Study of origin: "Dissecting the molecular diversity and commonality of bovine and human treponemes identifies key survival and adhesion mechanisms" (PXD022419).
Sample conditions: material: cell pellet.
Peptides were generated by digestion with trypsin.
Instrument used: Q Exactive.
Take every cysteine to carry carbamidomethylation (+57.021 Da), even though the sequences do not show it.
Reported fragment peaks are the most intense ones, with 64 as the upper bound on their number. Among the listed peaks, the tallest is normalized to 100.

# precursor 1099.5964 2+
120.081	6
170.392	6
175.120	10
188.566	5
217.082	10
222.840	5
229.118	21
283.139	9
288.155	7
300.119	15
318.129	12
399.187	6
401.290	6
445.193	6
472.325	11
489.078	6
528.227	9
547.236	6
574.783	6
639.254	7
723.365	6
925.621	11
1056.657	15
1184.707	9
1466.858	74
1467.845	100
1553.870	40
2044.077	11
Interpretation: VETDTVSPGQQMNLLLALLR
Match confidence: 99%
Other contenders: none found
Modifications: none
Calculated mass: 2197.1777 Da
Mass error: +0.3 ppm
Intensity explained: 61%
Bond coverage: 10 of 19
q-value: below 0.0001
Order not fixed by the main ion series: V1-E2, T3-D4, T5-V6, P8-Q10, N13-L16
Fragment annotation:
120.081	6 n/a
170.392	6 n/a
175.120	10 y1+
188.566	5 n/a
217.082	10 int. TD
222.840	5 n/a
229.118	21 b2+
283.139	9 int. PGQ
288.155	7 int. TVS
300.119	15 int. TDT-H2O
318.129	12 int. TDT
399.187	6 n/a
401.290	6 y3+
445.193	6 b4+
472.325	11 y4+
489.078	6 n/a
528.227	9 b5-H2O+
547.236	6 n/a
574.783	6 n/a
639.254	7 n/a
723.365	6 n/a
925.621	11 y8+
1056.657	15 y9+
1184.707	9 y10+
1466.858	74 y13+
1467.845	100 n/a
1553.870	40 y14+
2044.077	11 n/a